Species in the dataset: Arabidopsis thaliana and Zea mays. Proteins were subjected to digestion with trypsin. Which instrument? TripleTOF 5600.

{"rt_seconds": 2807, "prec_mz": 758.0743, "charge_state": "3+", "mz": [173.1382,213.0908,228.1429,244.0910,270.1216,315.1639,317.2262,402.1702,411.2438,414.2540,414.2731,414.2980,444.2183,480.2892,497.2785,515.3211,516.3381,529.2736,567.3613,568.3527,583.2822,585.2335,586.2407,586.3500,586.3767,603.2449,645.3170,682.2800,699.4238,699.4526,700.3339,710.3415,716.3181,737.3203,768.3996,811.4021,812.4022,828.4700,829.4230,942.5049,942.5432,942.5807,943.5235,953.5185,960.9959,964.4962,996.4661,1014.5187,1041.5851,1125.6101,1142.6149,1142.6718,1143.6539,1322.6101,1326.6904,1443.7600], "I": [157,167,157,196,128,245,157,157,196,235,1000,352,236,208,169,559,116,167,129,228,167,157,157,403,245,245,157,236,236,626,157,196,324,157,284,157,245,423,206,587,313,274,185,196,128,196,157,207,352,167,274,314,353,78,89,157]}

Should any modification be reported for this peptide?
No modification to report.

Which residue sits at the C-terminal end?
K = lysine.

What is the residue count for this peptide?
Number of residues: 22.

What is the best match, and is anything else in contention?
ANSESNIITTVTVNEIATPGLK (99%)

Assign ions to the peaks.
int NE at 244.0910 | int SNI at 315.1639 | y3 at 317.2262 | b4 at 402.1702 | y4 at 414.2731 | int ESNI at 444.2183 | y5 at 515.3211 | y6-18 at 568.3527 | b6-18 at 585.2335 | y6 at 586.3500 | b6 at 603.2449 | y7 at 699.4526 | b7 at 716.3181 | b8-18 at 811.4021 | b8-17 at 812.4022 | y8 at 828.4700 | b8 at 829.4230 | y9 at 942.5432 | y10 at 1041.5851 | y11-17 at 1125.6101 | y11 at 1142.6149 | y14 at 1443.7600

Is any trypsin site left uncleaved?
No site was missed.